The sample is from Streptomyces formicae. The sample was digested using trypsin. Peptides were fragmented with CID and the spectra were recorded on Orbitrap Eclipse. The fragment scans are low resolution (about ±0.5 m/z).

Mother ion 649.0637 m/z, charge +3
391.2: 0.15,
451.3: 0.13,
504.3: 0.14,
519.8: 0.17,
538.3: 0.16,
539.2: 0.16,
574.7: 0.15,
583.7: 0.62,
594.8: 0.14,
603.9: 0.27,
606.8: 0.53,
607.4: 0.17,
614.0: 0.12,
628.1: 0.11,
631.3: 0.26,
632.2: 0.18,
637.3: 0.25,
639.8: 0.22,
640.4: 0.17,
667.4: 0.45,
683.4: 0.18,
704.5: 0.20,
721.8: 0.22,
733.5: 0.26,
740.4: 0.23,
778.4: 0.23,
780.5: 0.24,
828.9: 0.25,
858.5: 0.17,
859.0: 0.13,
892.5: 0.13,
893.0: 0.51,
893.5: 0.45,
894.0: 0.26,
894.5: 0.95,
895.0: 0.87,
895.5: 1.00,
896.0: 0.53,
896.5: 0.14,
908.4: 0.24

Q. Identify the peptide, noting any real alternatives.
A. (+304.21)-AEIDK(+304.21)LESK(+304.21)
P(correct): 99%
Alternatives: none found

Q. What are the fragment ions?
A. {"b5++": 583.7, "y5++": 606.8, "y3+": 667.4, "b4+": 733.5, "y4+": 780.5, "b6++": 639.8, "b7++": 704.5, "y2+": 538.3, "y1+": 451.3}

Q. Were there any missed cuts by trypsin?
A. 1, after K5.